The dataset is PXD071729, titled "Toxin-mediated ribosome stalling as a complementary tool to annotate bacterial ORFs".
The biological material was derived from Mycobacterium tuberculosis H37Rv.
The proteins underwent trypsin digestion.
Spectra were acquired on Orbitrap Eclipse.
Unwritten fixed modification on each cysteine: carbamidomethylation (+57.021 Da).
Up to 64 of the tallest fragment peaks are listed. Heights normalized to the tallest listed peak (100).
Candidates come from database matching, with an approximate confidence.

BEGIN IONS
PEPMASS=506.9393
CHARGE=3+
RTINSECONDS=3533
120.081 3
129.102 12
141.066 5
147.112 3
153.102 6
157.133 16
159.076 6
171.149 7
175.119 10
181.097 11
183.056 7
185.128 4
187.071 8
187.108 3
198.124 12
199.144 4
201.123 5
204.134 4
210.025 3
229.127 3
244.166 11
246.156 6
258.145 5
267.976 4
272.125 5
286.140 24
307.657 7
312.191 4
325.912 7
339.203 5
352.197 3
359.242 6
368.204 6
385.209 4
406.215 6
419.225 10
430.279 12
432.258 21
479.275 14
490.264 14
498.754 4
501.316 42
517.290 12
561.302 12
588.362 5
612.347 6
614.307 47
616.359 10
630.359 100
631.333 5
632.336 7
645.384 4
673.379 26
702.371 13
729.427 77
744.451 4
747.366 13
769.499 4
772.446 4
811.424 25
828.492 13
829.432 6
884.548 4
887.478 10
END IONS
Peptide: RVGFGVGVDAAAGSAGK
Confidence in the match: confident
Other contenders: none
Calculated monoisotopic mass: 1517.7950 Da
Intensity explained: 31%
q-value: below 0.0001
From protein: Conserved protein TB9.4 (TB9.4, Q6MWZ8)
Position in protein: 69-85
Precursor neutral mass: 1517.796 Da
Fragment annotation: b2-NH3 2+ 120.081, y1-H2O 129.102, y1 147.112, y2-NH3 187.108, y2 204.134, y3-NH3 258.145, GVD internal 272.125, VDA internal 286.140, y5 419.225, y6 490.264, b5 517.290, y7 561.302, a6 588.362, b14-NH3 2+ 614.307, b6 616.359, y8 632.336, a7 645.384, b7 673.379, a8 744.451, y9 747.366, b8 772.446, b9 887.478